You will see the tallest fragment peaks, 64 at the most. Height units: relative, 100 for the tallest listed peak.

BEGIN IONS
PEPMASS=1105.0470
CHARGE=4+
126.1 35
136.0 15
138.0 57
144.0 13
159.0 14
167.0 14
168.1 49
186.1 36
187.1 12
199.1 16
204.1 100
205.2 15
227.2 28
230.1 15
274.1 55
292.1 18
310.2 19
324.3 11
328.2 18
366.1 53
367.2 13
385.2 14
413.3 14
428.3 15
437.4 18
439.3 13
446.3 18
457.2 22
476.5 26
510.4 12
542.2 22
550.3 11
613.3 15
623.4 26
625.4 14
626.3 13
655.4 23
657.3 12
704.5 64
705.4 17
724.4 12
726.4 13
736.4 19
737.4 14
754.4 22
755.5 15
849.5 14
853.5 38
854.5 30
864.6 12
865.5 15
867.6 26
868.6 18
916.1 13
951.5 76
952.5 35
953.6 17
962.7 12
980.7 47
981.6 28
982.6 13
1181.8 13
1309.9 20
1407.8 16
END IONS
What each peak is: -
ID: none found

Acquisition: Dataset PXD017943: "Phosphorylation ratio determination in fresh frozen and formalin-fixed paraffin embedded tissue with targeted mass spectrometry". Species of origin: Homo sapiens. Recorded for this sample: material: fresh frozen brain tissue; clinical group: normal brain. Recorded on Orbitrap Fusion Lumos. The fragment scans are low resolution (about ±0.5 m/z).